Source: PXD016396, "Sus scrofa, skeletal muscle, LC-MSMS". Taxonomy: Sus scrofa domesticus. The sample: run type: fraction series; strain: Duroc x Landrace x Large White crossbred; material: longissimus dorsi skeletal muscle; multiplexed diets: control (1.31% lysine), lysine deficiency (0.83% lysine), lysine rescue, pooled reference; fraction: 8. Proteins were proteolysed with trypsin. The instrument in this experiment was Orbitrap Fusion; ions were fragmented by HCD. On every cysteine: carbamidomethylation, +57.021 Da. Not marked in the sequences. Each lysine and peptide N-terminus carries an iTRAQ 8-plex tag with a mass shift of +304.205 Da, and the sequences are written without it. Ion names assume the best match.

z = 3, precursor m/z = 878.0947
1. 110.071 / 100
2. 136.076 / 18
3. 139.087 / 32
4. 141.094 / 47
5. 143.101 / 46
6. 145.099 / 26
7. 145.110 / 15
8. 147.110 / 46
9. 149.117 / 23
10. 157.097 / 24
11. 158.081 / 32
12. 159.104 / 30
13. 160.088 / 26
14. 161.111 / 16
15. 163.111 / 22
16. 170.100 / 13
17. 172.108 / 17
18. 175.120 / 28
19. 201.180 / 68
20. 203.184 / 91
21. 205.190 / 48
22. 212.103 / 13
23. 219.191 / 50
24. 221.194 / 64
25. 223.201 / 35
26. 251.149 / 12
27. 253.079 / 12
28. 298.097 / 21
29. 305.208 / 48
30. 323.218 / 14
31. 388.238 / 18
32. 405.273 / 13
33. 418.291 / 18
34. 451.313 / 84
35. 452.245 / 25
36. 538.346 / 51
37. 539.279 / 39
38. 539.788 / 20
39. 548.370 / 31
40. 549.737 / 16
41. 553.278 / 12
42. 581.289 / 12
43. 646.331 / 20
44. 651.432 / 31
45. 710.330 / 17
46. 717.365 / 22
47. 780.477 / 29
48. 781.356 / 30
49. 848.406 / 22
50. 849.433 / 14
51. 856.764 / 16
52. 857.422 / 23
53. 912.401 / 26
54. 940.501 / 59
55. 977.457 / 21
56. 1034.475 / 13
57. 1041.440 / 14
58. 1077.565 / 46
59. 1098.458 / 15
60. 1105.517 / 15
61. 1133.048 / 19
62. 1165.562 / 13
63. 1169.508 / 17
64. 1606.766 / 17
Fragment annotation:
110.07	immonium H
451.31	y1
452.25	b1
538.35	y2
539.28	y6 2+
581.29	b2
646.33	b3-CH4SO
651.43	y3
710.33	b3
717.37	b4-CH4SO
780.48	y4
781.36	b4
848.41	b5-CH4SO
856.76	precursor-CH4SO 3+
912.40	b5
940.50	y5
1034.48	b7-CH4SO
1041.44	b6
1077.57	y6
1098.46	b7
1169.51	b8
Putative peptide: M[Oxidation]EEAMEGATATLHCELSK, 99%
PTMs: oxidation on M1
Elemental formula: C95[13C]14H182N28[15N]2O38S3
Calculated mass: 2631.2804 Da
Precursor mass error: -6.9 ppm